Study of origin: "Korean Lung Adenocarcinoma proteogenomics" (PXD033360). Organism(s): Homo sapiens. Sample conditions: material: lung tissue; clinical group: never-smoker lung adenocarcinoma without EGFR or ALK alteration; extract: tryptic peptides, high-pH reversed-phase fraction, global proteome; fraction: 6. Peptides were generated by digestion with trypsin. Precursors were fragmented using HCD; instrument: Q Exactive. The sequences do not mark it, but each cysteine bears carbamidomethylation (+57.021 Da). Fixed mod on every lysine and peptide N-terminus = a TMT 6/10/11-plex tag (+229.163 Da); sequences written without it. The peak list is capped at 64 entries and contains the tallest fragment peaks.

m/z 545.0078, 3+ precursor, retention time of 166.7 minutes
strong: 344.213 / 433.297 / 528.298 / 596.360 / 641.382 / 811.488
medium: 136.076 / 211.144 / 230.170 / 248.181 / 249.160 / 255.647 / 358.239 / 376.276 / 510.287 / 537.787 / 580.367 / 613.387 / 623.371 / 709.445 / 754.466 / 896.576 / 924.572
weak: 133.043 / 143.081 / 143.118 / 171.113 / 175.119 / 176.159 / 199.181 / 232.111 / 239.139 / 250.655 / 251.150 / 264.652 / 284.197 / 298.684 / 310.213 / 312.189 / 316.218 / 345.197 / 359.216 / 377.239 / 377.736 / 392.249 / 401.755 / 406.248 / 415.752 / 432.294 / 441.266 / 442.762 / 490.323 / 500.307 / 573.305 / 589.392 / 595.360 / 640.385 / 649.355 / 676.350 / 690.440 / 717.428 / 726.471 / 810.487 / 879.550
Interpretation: NPSLLGILYGK
Match confidence: 99%
Modifications: only the fixed ones | Molecular formula: C71[13C]8H131N15[15N]2O19 | Calculated monoisotopic mass: 1632.0016 Da | Explained intensity: 80% | Species: Homo sapiens | Residues the ladder does not order: none
Fragment annotation: 136.076 (imm(Y)), 143.118 (int(LG-CO)), 171.113 (int(LG)), 230.170 (cleaved tag), 284.197 (int(LLG)), 298.684 (y3^2), 316.218 (a1), 344.213 (b1), 376.276 (y1), 433.297 (y2), 441.266 (b2), 500.307 (a3), 510.287 (b3-H2O), 528.298 (b3), 596.360 (y3), 613.387 (a4), 623.371 (b4-H2O), 641.382 (b4), 709.445 (y4), 726.471 (a5), 754.466 (b5), 811.488 (b6), 879.550 (y6), 896.576 (a7), 924.572 (b7)